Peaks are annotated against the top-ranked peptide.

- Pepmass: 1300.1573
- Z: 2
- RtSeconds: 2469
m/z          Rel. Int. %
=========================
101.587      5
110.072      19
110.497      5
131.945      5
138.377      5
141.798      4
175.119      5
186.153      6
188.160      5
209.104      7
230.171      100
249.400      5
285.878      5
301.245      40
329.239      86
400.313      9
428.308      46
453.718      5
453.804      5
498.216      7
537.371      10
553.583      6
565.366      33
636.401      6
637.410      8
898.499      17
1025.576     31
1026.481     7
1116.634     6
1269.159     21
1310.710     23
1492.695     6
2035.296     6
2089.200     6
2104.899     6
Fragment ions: {"y1 +R": 175.119, "y3 +YC[+57.0215]": 498.216, "y6 +K[+229.1629]AV": 1025.576, "y9 +LGD": 1310.710, "b1 +[+229.1629]-V": 329.239, "b2 +V": 428.308, "b3 +H": 565.366, "b4 +A": 636.401, "b6 +FD": 898.499, "a1": 301.245, "a2": 400.313, "a3": 537.371, "int HA": 209.104, "immonium H": 110.072, "intact tag": 230.171}
Likeliest peptide: [+229.1629]-VVHAFDM[+15.9949]EDLGDK[+229.1629]AVYC[+57.0215]R
Confidence: 0.99
Modifications: a TMT 6/10/11-plex tag on the N-terminus, oxidation on M7, a TMT 6/10/11-plex tag on K13 and carbamidomethylation on C17 | Precursor error: +0.9 ppm | Explained intensity: 78% | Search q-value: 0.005 | From protein: CDGSH iron-sulfur domain-containing protein 1 (Cisd1, Q91WS0) | Taxon: Mus musculus

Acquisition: Organism: Mus musculus. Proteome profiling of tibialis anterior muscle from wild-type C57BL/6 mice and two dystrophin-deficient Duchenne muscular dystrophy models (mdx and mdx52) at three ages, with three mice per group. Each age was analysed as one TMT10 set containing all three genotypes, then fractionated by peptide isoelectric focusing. The sample: strain: C57BL/6 background; material: tibialis anterior muscle; health: mixed: healthy and Duchenne muscular dystrophy models; time: 16 weeks of age; multiplexed genotypes: wild type, mdx, mdx52 (3 mice each); fraction: IEF fraction 66. Peptides were generated by digestion with trypsin. Peptides were fragmented with HCD and the spectra were recorded on Q Exactive.